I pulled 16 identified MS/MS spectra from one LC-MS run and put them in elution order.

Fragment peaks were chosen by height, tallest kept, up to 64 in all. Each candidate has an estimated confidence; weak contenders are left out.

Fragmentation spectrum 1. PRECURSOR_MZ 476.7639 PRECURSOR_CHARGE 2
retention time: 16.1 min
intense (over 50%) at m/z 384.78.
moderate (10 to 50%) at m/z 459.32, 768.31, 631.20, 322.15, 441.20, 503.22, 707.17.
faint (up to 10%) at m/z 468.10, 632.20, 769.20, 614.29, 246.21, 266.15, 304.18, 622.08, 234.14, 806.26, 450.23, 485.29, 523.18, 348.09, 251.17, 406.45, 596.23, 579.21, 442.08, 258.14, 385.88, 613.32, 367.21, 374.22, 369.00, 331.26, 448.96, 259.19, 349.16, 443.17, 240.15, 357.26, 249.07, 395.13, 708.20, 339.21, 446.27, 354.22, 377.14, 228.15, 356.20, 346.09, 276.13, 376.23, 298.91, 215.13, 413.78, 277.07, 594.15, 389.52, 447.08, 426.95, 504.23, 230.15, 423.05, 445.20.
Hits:
#1 ALHQEQVK, probability 0.99
Molecular formula: C41H69N13O13
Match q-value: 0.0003
Organism: Bacillus subtilis
Precursor neutral mass: 951.513 Da
Residues whose order the peaks leave open: none
Peak assignments: 228.15: y2-H2O, 246.21: y2, 304.18: b3-H2O, 322.15: b3, 356.20: y3-H2O, 374.22: y3, 384.78: y6(2+), 441.20: y7(2+), 450.23: b4, 485.29: y4-H2O, 503.22: y4, 504.23: y4 13C, 579.21: b5, 613.32: y5-H2O, 614.29: y5-NH3, 631.20: y5, 632.20: y5 13C, 707.17: b6, 708.20: b6 13C, 768.31: y6, 769.20: y6 13C, 806.26: b7

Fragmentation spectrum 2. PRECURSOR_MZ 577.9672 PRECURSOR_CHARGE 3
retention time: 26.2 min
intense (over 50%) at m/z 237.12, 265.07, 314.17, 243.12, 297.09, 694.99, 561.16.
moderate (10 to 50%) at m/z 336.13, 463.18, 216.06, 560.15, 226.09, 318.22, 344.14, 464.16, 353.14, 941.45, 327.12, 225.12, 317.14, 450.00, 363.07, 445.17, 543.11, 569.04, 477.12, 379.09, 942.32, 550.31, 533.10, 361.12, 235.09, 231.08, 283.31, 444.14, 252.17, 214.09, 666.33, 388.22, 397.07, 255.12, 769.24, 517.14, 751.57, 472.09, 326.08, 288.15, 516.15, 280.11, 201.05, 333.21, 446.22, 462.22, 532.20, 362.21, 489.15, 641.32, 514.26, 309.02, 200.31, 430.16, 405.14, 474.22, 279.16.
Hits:
#1 DDLGSQAVALRDKTDK, probability 0.90
Molecular formula: C71H122N22O28
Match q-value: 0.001
Organism: Bacillus subtilis
Precursor neutral mass: 1730.880 Da
Residues whose order the peaks leave open: S5-K13, T14-K16
Peak assignments: 231.08: b2, 326.08: b3-H2O, 344.14: b3, 363.07: y3, 474.22: y4-NH3 or y8(2+), 666.33: y12(2+), 694.99: y13(2+), 751.57: y14(2+)

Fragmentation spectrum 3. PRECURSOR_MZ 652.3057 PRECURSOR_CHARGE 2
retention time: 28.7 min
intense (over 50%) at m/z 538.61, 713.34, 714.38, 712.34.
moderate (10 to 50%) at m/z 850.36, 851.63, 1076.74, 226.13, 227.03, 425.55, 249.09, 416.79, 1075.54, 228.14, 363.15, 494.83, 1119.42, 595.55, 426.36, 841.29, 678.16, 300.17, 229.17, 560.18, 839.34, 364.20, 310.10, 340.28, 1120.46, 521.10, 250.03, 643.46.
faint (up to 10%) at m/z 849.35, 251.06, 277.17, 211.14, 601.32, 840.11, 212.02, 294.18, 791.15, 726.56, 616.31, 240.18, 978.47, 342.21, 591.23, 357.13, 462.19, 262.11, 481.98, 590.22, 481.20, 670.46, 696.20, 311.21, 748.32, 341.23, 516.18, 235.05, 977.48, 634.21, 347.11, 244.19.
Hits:
#1 AIDYYSETVDK, probability 0.99
Molecular formula: C58H86N12O22
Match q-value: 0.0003
Organism: Bacillus subtilis
Precursor neutral mass: 1302.597 Da
Residues whose order the peaks leave open: A1-I2, T8-V9, D10-K11
Peak assignments: 244.19: y2-H2O, 262.11: y2, 300.17: b3, 462.19: y4, 560.18: y9(2+), 591.23: y5, 643.46: p-H2O(2+), 678.16: y6, 713.34: b6, 714.38: b6 13C, 841.29: y7, 1119.42: y9, 1120.46: y9 13C

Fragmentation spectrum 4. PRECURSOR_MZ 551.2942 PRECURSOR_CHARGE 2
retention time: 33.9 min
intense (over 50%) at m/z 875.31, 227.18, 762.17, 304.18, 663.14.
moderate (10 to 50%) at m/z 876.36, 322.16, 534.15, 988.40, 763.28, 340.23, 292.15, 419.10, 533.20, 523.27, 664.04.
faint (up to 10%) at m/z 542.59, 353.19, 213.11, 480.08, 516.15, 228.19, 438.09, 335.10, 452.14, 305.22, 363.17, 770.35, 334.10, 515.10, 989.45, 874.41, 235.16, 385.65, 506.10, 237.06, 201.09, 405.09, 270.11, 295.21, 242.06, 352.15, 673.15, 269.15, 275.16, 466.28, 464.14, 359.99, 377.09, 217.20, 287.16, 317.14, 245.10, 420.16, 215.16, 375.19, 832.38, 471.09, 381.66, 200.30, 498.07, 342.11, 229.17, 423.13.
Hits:
#1 ILLVEDDER, probability 0.99
Molecular formula: C47H80N12O18
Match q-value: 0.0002
Organism: Bacillus subtilis
Precursor neutral mass: 1100.574 Da
Residues whose order the peaks leave open: E8-R9
Peak assignments: 227.18: b2, 304.18: y2, 322.16: b3-H2O, 340.23: b3, 381.66: y6(2+), 419.10: y3, 420.16: y3 13C, 438.09: y7(2+), 516.15: y4-H2O, 534.15: y4, 663.14: y5, 664.04: y5 13C, 762.17: y6, 763.28: y6 13C, 770.35: a7, 875.31: y7, 876.36: y7 13C, 988.40: y8, 989.45: y8 13C

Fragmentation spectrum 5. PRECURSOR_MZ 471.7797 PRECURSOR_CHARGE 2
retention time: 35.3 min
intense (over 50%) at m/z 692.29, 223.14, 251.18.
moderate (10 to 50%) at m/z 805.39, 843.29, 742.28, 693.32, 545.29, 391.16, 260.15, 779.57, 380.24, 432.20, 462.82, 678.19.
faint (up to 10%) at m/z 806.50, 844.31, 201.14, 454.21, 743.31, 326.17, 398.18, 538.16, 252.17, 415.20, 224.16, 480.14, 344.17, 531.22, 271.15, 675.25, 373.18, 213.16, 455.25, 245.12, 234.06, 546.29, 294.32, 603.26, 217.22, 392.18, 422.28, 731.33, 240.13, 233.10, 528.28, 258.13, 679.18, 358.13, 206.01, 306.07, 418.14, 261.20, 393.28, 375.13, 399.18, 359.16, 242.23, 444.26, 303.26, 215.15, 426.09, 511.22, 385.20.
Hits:
#1 HLFLGSLR, probability 0.99
Molecular formula: C44H71N13O10
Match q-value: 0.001
Organism: Bacillus subtilis
Precursor neutral mass: 941.545 Da
Residues whose order the peaks leave open: S6-R8
Peak assignments: 223.14: a2, 233.10: b2-H2O, 251.18: b2, 271.15: y2-NH3, 358.13: y3-NH3, 375.13: y3, 380.24: b3-H2O, 398.18: b3, 415.20: y4-NH3, 432.20: y4, 462.82: p-H2O(2+), 511.22: b4, 528.28: y5-NH3, 545.29: y5, 546.29: y5 13C, 692.29: y6, 693.32: y6 13C, 805.39: y7, 806.50: y7 13C

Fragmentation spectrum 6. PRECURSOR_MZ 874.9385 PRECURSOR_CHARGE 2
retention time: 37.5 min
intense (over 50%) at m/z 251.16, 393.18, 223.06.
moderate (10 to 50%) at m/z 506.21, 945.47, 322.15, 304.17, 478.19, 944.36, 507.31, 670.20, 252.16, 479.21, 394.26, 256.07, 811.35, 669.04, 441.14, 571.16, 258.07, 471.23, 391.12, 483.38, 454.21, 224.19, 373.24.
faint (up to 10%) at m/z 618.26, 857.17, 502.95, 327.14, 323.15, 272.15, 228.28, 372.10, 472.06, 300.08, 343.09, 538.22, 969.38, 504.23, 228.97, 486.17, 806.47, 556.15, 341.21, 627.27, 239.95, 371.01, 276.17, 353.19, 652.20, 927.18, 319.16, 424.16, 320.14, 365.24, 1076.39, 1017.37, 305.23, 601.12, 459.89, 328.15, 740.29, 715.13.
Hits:
#1 HLAALPAMPNDNLDEK, probability 0.99
Molecular formula: C75H121N21O25S
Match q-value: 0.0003
Organism: Bacillus subtilis
Precursor neutral mass: 1747.862 Da
Residues whose order the peaks leave open: P6-A7, P9-D11, E15-K16
Peak assignments: 223.06: a2, 251.16: b2, 258.07: y2-H2O, 276.17: y2, 304.17: b3-H2O, 322.15: b3, 365.24: a4, 391.12: y3, 393.18: b4, 394.26: b4 13C, 478.19: a5, 486.17: y4-H2O, 504.23: y4, 506.21: b5, 538.22: y9(2+), 618.26: y5, 806.47: y15(2+), 944.36: y8

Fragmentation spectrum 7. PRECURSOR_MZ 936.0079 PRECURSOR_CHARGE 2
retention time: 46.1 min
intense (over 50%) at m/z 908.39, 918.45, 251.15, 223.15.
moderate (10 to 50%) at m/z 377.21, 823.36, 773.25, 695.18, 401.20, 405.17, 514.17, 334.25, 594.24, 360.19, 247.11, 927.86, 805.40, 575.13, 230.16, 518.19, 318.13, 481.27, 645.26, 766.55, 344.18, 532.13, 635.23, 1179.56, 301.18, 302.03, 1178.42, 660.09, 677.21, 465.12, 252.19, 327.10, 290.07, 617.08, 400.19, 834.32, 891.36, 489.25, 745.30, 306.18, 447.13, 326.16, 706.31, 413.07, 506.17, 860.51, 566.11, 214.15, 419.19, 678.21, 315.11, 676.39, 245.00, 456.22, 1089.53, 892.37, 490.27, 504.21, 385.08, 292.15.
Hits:
#1 HLTEIVSLMSDQLTKR, probability 0.90
Molecular formula: C80H139N23O26S
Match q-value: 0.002
Organism: Bacillus subtilis
Precursor neutral mass: 1870.001 Da
Residues whose order the peaks leave open: H1-L2, T3-E4, S7-D11, Q12-R16
Peak assignments: 223.15: a2, 251.15: b2, 334.25: b3-H2O, 481.27: b4, 594.24: b5, 645.26: y5, 1178.42: y10

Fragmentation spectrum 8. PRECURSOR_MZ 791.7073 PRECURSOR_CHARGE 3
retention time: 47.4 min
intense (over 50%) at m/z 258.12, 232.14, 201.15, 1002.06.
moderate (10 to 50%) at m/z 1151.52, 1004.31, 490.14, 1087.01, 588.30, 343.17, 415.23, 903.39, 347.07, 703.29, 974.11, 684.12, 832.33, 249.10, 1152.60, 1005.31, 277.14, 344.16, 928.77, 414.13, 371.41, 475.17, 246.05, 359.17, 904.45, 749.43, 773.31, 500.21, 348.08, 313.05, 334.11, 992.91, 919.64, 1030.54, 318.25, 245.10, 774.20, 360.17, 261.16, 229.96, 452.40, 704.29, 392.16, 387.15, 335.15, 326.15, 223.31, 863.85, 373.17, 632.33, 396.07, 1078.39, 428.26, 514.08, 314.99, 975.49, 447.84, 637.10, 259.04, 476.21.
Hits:
#1 TVGLFEDNMSQFTAEDLKDGR, probability 0.99
Molecular formula: C101H157N27O37S
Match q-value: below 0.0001
Organism: Bacillus subtilis
Precursor neutral mass: 2372.100 Da
Residues whose order the peaks leave open: T1-V2, F5-E6, D7-N8, S10-Q11, G20-R21
Peak assignments: 201.15: b2, 232.14: y2, 258.12: b3, 343.17: a4, 347.07: y3, 452.40: y8(2+), 475.17: y4, 500.21: b5-H2O or y13(3+), 588.30: y5, 684.12: y12(2+), 703.29: y6, 704.29: y6 13C, 749.43: y13(2+), 832.33: y7, 863.85: y15(2+), 903.39: y8, 904.45: y8 13C, 1002.06: y17(2+), 1004.31: y9, 1005.31: y9 13C, 1087.01: y19(2+), 1151.52: y10, 1152.60: y10 13C

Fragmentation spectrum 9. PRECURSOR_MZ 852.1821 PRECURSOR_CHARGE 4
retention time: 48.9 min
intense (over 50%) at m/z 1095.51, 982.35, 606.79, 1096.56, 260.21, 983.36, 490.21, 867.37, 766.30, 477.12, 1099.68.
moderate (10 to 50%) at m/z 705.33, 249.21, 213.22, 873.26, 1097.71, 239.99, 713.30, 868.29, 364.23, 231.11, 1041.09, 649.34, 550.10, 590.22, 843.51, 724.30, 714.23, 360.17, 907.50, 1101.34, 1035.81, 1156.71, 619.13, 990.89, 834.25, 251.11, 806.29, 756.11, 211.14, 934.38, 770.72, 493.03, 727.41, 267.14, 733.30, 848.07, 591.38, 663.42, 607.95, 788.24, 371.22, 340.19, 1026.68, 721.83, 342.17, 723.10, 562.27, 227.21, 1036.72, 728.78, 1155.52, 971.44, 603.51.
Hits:
#1 LPEHLSEKYDLTEEEKQQILDTFETEIK, probability 0.99
Molecular formula: C151H237N35O54
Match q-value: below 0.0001
Organism: Bacillus subtilis
Precursor neutral mass: 3404.699 Da
Residues whose order the peaks leave open: L1-P2, S6-E7, T25-E26, I27-K28
Peak assignments: 211.14: b2, 260.21: y2, 340.19: b3, 371.22: y3-H2O, 477.12: b4, 490.21: y4, 562.27: a5 or b14(3+), 590.22: b5, 606.79: b10(2+), 619.13: y5, 663.42: b11(2+), 733.30: b18(3+) or y12(2+), 766.30: y6, 788.24: b7-H2O, 806.29: b7, 867.37: y7, 868.29: y7 13C, 907.50: b15(2+), 934.38: b8, 971.44: b16(2+), 982.35: y8, 983.36: y8 13C, 990.89: y16(2+), 1035.81: b17(2+), 1041.09: y17(2+), 1095.51: y9, 1096.56: y9 13C, 1099.68: b18(2+), 1155.52: y19(2+)

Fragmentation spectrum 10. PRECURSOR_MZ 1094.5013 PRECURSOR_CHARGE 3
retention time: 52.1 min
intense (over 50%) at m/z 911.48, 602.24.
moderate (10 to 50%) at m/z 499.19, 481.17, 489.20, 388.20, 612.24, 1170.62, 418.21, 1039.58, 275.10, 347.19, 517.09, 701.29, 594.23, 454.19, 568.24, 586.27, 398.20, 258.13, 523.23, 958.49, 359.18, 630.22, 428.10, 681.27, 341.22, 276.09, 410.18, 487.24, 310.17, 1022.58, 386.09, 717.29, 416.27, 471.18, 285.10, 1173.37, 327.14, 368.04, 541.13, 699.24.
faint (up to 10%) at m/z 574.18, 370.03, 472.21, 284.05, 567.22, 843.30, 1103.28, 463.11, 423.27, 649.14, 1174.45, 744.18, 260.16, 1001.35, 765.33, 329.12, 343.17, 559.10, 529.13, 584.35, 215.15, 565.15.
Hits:
#1 C(cam)NIVSPGSTETDM(ox)QWSLWADENGAEQVIK, probability 0.90
Molecular formula: C139H213N37O51S2
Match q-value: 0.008
Organism: Bacillus subtilis
Precursor neutral mass: 3280.482 Da
Residues whose order the peaks leave open: C1-N2, V4-S5, P6-Q26, I28-K29
Peak assignments: 258.13: b2-NH3, 260.16: y2, 275.10: b2, 341.22: y3-H2O, 359.18: y3, 388.20: b3, 487.24: y4 or b4, 574.18: b5

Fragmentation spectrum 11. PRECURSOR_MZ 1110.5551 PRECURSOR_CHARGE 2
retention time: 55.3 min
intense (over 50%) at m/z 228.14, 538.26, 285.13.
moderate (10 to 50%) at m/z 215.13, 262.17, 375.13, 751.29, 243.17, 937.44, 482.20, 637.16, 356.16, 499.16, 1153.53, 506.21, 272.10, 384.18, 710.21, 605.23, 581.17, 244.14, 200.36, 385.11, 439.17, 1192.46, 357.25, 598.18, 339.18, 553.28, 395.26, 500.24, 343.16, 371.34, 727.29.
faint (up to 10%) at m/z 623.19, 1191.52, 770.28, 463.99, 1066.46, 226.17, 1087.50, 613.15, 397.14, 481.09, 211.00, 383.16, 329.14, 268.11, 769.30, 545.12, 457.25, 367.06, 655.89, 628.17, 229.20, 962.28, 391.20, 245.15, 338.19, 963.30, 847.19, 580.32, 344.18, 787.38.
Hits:
#1 EIITSNEIETQDELVDMLK, probability 0.90
Molecular formula: C94H158N22O37S
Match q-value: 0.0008
Organism: Bacillus subtilis
Precursor neutral mass: 2219.096 Da
Residues whose order the peaks leave open: E1-I2, S5-E7, I8-E9, T10-Q11, E13-L14, M17-K19
Peak assignments: 215.13: a2, 243.17: b2, 338.19: b3-H2O, 356.16: b3, 391.20: y3, 439.17: b4-H2O, 457.25: b4, 506.21: y4, 605.23: y5, 769.30: b7-H2O, 770.28: b7-NH3, 787.38: b7, 847.19: y7, 962.28: y8, 1191.52: y10

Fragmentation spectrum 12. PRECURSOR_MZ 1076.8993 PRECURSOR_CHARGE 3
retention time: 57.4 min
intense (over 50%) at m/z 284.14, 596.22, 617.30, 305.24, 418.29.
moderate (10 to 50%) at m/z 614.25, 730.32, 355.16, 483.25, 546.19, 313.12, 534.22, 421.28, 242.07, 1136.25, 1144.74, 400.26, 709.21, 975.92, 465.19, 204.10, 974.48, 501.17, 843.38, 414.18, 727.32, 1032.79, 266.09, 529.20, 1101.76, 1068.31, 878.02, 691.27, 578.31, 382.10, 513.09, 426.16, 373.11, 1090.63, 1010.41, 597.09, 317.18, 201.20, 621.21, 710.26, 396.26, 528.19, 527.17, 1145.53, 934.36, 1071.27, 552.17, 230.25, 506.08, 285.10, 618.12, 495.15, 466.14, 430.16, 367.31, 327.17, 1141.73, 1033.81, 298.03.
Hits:
#1 ISTAGTTIPVSHISSNWKENMMLLAQLTGK, probability 0.99
Molecular formula: C141H234N38O44S2
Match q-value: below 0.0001
Organism: Bacillus subtilis
Precursor neutral mass: 3227.676 Da
Residues whose order the peaks leave open: I1-S2, T3-A4, T6-V10, S11-H12, S14-M21, G29-K30
Peak assignments: 201.20: b2, 204.10: y2, 284.14: b3-H2O, 305.24: y3, 355.16: b4-H2O, 373.11: b4, 418.29: y4, 430.16: b5, 528.19: y5-H2O, 529.20: y5-NH3, 546.19: y5, 614.25: b7-H2O, 617.30: y6, 618.12: y6 13C, 727.32: b8-H2O or b15(2+), 730.32: y7, 843.38: y8, 974.48: y9, 975.92: y17(2+), 1010.41: b11-H2O or y28(3+), 1032.79: y18(2+), 1144.74: y20(2+)

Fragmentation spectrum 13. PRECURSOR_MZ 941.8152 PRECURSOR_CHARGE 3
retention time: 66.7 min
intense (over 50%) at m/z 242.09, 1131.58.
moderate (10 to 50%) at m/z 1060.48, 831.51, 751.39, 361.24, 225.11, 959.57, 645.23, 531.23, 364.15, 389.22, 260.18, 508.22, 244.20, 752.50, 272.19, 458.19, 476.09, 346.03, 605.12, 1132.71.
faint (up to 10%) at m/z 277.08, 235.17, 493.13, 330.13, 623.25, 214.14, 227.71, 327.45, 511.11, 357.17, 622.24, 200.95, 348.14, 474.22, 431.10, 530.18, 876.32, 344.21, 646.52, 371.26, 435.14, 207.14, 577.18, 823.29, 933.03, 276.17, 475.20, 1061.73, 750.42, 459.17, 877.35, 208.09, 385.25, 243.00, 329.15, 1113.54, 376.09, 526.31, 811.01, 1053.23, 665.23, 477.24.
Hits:
#1 TVAIQSFEDLGYFC(cam)VDNLPPSLLPK, probability 0.90
Molecular formula: C130H199N29O39S
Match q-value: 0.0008
Organism: Bacillus subtilis
Precursor neutral mass: 2822.424 Da
Residues whose order the peaks leave open: T1-A3, Q5-E8, D9-G11, F13-L18, P19-L23, P24-K25
Peak assignments: 244.20: y2, 272.19: b3, 385.25: b4, 750.42: y13(2+), 751.39: y7, 752.50: y7 13C, 831.51: y14(2+), 876.32: b8

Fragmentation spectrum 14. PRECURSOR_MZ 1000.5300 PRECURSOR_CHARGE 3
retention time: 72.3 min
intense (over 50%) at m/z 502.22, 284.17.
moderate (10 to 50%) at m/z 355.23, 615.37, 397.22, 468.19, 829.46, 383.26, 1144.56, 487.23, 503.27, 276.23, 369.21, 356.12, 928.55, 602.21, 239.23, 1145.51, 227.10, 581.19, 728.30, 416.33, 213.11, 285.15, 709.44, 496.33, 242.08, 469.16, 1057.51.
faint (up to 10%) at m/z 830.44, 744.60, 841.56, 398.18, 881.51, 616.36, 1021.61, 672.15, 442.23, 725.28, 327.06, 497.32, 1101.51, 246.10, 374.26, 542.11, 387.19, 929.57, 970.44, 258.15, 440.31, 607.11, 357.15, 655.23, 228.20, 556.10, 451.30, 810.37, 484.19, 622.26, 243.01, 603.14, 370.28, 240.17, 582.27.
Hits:
#1 ILQLLQTASAGEDM(ox)LIGQMELLLPEEK, probability 0.90
#2 ILQLLQTASAGEDMLIGQM(ox)ELLLPEEK, probability 0.05
Too few site-determining ions to place the modification firmly.
Molecular formula: C131H223N31O44S2
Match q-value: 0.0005
Organism: Bacillus subtilis
Precursor neutral mass: 2998.568 Da
Residues whose order the peaks leave open: S9-M14, L15-Q18, P24-E25, E26-K27
Peak assignments for the first candidate: 227.10: b2, 258.15: y2-H2O, 276.23: y2, 327.06: a3, 355.23: b3, 387.19: y3-H2O, 440.31: a4, 451.30: b4-NH3, 468.19: b4, 484.19: y4-H2O, 502.22: y4, 503.27: y4 13C, 581.19: b5, 582.27: b5 13C, 615.37: y5, 616.36: y5 13C, 709.44: b6, 728.30: y6, 744.60: b14(2+), 810.37: b7, 841.56: y7, 881.51: b8, 970.44: y8, 1021.61: b10-H2O, 1101.51: y9

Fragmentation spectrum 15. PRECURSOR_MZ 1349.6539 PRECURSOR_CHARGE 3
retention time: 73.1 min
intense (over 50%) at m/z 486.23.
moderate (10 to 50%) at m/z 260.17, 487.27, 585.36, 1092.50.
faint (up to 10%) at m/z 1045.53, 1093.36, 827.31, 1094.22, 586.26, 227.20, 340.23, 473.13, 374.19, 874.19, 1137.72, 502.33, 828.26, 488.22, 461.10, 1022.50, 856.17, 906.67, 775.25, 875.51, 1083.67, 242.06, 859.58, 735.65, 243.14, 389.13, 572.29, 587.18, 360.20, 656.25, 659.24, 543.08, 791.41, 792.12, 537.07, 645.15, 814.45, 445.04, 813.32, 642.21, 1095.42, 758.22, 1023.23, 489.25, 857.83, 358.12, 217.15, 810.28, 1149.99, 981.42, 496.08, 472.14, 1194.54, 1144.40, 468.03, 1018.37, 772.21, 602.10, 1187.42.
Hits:
#1 LPFDIGDTYAFGDGLNDLQMIEYVGTGVAM(ox)GNAVPELK, probability 0.90
Molecular formula: C181H276N42O59S2
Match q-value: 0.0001
Organism: Bacillus subtilis
Precursor neutral mass: 4045.940 Da
Residues whose order the peaks leave open: L1-F3, I5-D7, T8-Y9, A10-M20, I21-V28, A29-M30, G31-N32, L37-K38
Peak assignments: 260.17: y2, 358.12: b3, 389.13: y3, 473.13: b4, 486.23: y4, 487.27: y4 13C, 585.36: y5, 656.25: y6, 758.22: b7, 827.31: y8, 828.26: y8 13C, 1022.50: b9, 1045.53: y10, 1092.50: b20(2+)

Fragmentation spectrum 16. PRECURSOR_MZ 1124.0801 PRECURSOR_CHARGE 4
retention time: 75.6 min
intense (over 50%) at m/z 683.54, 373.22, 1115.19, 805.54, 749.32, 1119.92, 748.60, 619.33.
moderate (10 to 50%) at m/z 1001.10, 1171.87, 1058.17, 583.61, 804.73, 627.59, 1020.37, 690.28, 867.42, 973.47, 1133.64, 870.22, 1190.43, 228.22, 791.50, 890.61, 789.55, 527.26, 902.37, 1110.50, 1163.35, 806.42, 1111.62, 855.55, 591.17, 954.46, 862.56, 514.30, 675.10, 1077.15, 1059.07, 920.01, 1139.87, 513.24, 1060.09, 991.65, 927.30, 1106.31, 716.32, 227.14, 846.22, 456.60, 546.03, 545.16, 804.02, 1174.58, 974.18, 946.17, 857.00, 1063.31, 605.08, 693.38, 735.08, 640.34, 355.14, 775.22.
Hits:
#1 KETIREPQALAQMIENFDINIMQATPTLWHALVTSEPEK, probability 0.99
Molecular formula: C199H318N52O62S2
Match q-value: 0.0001
Organism: Bacillus subtilis
Precursor neutral mass: 4492.291 Da
Residues whose order the peaks leave open: K1-A9, L10-A11, M13-I14, F17-D18, I21-Q23, A24-W29, T34-E36, P37-K39
Peak assignments: 355.14: y3-H2O, 373.22: y3, 527.26: b9(2+), 619.33: b11(2+), 683.54: b12(2+), 690.28: y6, 789.55: y7, 805.54: b14(2+), 870.22: b15(2+), 890.61: y16(2+), 902.37: y8, 927.30: b16(2+), 954.46: y17(2+) or a8, 973.47: y9, 1058.17: b18(2+), 1110.50: y10, 1119.92: p-H2O(4+), 1133.64: y20(2+), 1171.87: b20(2+), 1174.58: b30(3+), 1190.43: y21(2+)

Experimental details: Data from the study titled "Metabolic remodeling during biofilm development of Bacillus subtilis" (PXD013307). Material from Bacillus subtilis subsp. subtilis NCIB 3610 = ATCC 6051 = DSM 10 was analysed. Cell pellets lysed in 6 M guanidine HCl with heating, methanol precipitation, reduction/alkylation (TCEP/CAA) in urea, overnight trypsin digestion, Strata-X desalting; peptides analysed by nanoLC-MS/MS on Orbitrap instruments. Sample conditions: strain: NCIB 3610; material: pellicle biofilm cells; time: 28 h. Proteins were digested with trypsin. The peptide ions were fragmented by HCD. Fragment m/z values are accurate only to about 0.5.